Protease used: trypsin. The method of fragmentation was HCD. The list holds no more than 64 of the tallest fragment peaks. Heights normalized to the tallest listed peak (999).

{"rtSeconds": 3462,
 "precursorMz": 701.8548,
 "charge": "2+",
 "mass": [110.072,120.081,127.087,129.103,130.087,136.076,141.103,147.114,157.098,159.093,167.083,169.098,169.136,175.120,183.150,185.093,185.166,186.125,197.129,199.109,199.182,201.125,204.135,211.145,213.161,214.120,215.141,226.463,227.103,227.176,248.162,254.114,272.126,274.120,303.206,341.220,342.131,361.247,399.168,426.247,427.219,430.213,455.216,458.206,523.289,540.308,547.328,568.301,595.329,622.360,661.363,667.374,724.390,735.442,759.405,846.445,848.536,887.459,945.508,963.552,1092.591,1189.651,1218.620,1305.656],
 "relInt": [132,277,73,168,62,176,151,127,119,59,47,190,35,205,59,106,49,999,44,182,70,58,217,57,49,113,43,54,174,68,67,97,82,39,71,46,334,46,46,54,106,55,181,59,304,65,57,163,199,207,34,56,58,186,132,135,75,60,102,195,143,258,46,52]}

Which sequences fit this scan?
1. PSSWVSPDWLTK: secure, 99%

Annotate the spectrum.
* 129.103 = y1-H2O
* 846.445 = y7
* 759.405 = y6
* 147.114 = y1
* 157.098 = a2
* 185.093 = b2
* 945.508 = y8
* 254.114 = b3-H2O
* 272.126 = b3
* 248.162 = y2
* 130.087 = y1-NH3
* 458.206 = b4
* 159.093 = imm. W
* 547.328 = y4
* 430.213 = a4
* 1305.656 = y11
* 167.083 = b2-H2O
* 361.247 = y3
* 1218.620 = y10